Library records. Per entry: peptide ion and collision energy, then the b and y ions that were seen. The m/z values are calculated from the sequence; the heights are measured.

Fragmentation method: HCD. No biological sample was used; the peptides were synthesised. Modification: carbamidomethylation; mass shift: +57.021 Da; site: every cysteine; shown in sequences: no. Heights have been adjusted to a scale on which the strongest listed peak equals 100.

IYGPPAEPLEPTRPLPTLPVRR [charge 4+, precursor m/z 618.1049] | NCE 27
731.75,"100" [y20^3+]
680.40,"82" [y18^3+]
871.53,"40" [y15^2+]
712.75,"38" [y19^3+]
1020.09,"21" [y18^2+]
581.35,"21" [y15^3+]
277.15,"17" [b2]
786.11,"15" [y21^3+]
648.05,"11" [y17^3+]
936.05,"7" [y16^2+]
624.37,"6" [y16^3+]
701.94,"5" [y12^2+]
971.57,"5" [y17^2+]
334.18,"4" [b3]
175.12,"4" [y1]
468.29,"3" [y12^3+]
527.34,"2" [y4]
264.17,"2" [y4^2+]
599.32,"2" [b6]
766.46,"2" [y13^2+]
419.77,"2" [y7^2+]

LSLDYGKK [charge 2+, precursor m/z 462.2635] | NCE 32
810.44,"100" [y7]
723.40,"59" [y6]
495.29,"45" [y4]
610.32,"39" [y5]
201.12,"33" [b2]
332.23,"14" [y3]
405.72,"11" [y7^2+]
362.21,"8" [y6^2+]
275.21,"8" [y2]
147.11,"7" [y1]
592.30,"3" [b5]
429.23,"3" [b4]
248.15,"1" [y4^2+]
305.66,"1" [y5^2+]
777.41,"1" [b7]

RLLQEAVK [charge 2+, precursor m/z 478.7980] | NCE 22
810.48,"100" [b7]
711.41,"66" [b6]
147.11,"56" [y1]
640.38,"42" [b5]
356.21,"29" [b6^2+]
317.22,"24" [y3]
246.18,"21" [y2]
320.69,"9" [b5^2+]
511.34,"6" [b4]
405.75,"5" [b7^2+]
800.49,"3" [y7]
383.28,"2" [b3]
574.32,"2" [y5]
687.40,"2" [y6]

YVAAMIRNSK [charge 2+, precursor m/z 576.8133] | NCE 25
890.49,"100" [y8]
445.75,"53" [y8^2+]
263.14,"49" [b2]
147.11,"35" [y1]
334.18,"23" [b3]
748.41,"23" [y6]
819.45,"23" [y7]
495.28,"20" [y9^2+]
617.37,"15" [y5]
1006.51,"12" [b9]
919.48,"10" [b8]
536.25,"9" [b5]
460.24,"9" [b8^2+]

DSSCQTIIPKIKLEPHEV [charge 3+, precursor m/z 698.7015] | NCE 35
595.35,"100" [y10^2+]
481.24,"96" [y4]
1189.69,"64" [y10]
203.07,"46" [b2]
384.19,"29" [y3]
851.46,"29" [y7]
964.55,"23" [y8]
651.89,"20" [y11^2+]
723.37,"18" [y6]
758.96,"16" [y13^2+]
822.99,"14" [y14^2+]
610.28,"12" [y5]
546.82,"9" [y9^2+]
1302.78,"9" [y11]
290.10,"7" [b3]
1092.64,"7" [y9]
118.09,"7" [y1]
679.24,"6" [b6]
708.43,"5" [y12^2+]
946.52,"5" [y16^2+]
247.13,"5" [y2]
450.13,"4" [b4]
903.00,"4" [y15^2+]
482.78,"3" [y8^2+]

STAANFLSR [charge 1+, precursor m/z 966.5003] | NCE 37
175.12,"100" [y1]
260.12,"65" [b3]
331.16,"51" [b4]
445.20,"44" [b5]
592.27,"44" [b6]
262.15,"26" [y2]
189.09,"24" [b2]
522.30,"19" [y4]

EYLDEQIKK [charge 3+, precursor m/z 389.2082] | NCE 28
380.71,"100" [y6^2+]
437.26,"66" [y7^2+]
760.42,"36" [y6]
147.11,"26" [y1]
645.39,"20" [y5]
275.21,"15" [y2]
516.35,"14" [y4]
323.20,"14" [y5^2+]
388.29,"8" [y3]
258.68,"2" [y4^2+]
518.79,"2" [y8^2+]
293.11,"1" [b2]

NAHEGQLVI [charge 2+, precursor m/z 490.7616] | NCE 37
637.27,"100" [b6]
452.19,"36" [b4]
750.35,"35" [b7]
323.15,"27" [b3]
132.10,"25" [y1]
509.21,"18" [b5]
231.17,"10" [y2]
319.14,"4" [b6^2+]
186.09,"2" [b2]
849.42,"1" [b8]
255.11,"1" [b5^2+]

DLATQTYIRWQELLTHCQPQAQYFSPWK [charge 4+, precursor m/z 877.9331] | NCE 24
229.12,"100" [b2]
300.16,"52" [b3]
1094.20,"51" [y26^3+]
906.46,"45" [b8]
1070.53,"45" [y25^3+]
994.16,"40" [y23^3+]
1036.84,"33" [y24^3+]
1131.04,"33" [y18^2+]
1129.55,"32" [b18^2+]
626.31,"29" [y10^2+]
401.20,"28" [b4]
827.41,"27" [y6]
868.43,"26" [y20^3+]
906.12,"20" [y21^3+]
960.47,"19" [y22^3+]
1026.50,"19" [y8]
955.47,"18" [y7]
664.35,"17" [y5]
828.41,"16" [b20^3+]
1065.53,"16" [b17^2+]
816.39,"15" [y19^3+]
430.24,"14" [y3]
517.28,"13" [y4]
889.41,"12" [y14^2+]
1002.49,"10" [y16^2+]
630.31,"9" [b6]
1067.01,"8" [y17^2+]
753.37,"8" [b18^3+]
753.37,"8" [b12^2+]
852.09,"8" [b21^3+]
529.26,"8" [b5]
1062.56,"7" [b9]
945.95,"7" [y15^2+]
866.46,"6" [b14^2+]
688.85,"6" [b11^2+]
531.78,"6" [b9^2+]
1224.08,"6" [y19^2+]
1121.54,"6" [b27^3+]
1242.11,"5" [b20^2+]
478.24,"4" [y7^2+]
809.91,"4" [b13^2+]
147.11,"4" [y1]
785.72,"4" [b19^3+]
793.37,"4" [b7]
513.76,"3" [y8^2+]
770.36,"3" [y12^2+]
754.37,"3" [y18^3+]

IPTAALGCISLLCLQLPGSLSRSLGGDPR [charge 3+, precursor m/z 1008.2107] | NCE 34
272.17,"100" [y2]
454.27,"9" [b5]
1228.64,"8" [y23^2+]
175.12,"6" [y1]
1285.18,"4" [y24^2+]
1063.57,"4" [y20^2+]
211.14,"3" [b2]
383.23,"3" [b4]
1200.13,"3" [y22^2+]
1320.70,"3" [y25^2+]
1406.74,"2" [y27^2+]
312.19,"2" [b3]
567.35,"2" [b6]
784.40,"2" [b8]
1120.11,"2" [y21^2+]
963.51,"1" [y18^2+]
1356.22,"1" [y26^2+]
906.97,"1" [y17^2+]
649.84,"1" [y13^2+]
624.37,"1" [b7]
1020.06,"1" [y19^2+]
1455.27,"1" [y28^2+]
897.49,"1" [b9]
1097.60,"1" [b11]
1376.23,"1" [b27^2+]
984.52,"1" [b10]
770.42,"1" [y15^2+]
701.36,"1" [y7]

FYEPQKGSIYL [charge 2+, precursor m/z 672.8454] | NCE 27
905.51,"100" [y8]
311.14,"49" [b2]
295.17,"46" [y2]
1050.53,"44" [b9]
1034.55,"24" [y9]
440.18,"20" [b3]
453.26,"17" [y8^2+]
937.44,"16" [b8]
132.10,"15" [y1]

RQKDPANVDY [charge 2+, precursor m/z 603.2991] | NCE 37
528.29,"100" [b4]
348.69,"47" [b6^2+]
810.42,"45" [b7]
696.38,"41" [b6]
182.08,"27" [y1]
297.11,"26" [y2]
512.76,"23" [b9^2+]
455.25,"18" [b8^2+]
405.71,"17" [b7^2+]
413.26,"11" [b3]
285.17,"9" [b2]
909.49,"7" [b8]

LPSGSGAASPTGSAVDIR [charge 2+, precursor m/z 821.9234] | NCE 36
288.20,"100" [y2]
915.49,"44" [y9]
1002.52,"28" [y10]
1073.56,"21" [y11]
1432.70,"14" [y16]
175.12,"13" [y1]
1201.62,"11" [y13]
211.14,"9" [b2]
1345.67,"8" [y15]
1144.60,"7" [y12]
717.39,"6" [y7]
1288.65,"5" [y14]
818.44,"5" [y8]
765.38,"3" [y17^2+]
403.23,"3" [y3]
298.18,"3" [b3]
570.29,"3" [b7]
573.34,"3" [y5]
355.20,"3" [b4]
641.33,"2" [b8]
442.23,"2" [b5]
660.37,"2" [y6]
1529.76,"2" [y17]
458.25,"2" [y9^2+]
502.30,"1" [y4]
499.25,"1" [b6]
728.36,"1" [b9]
501.76,"1" [y10^2+]
601.31,"1" [y13^2+]
1355.64,"1" [b16]
1141.55,"1" [b14]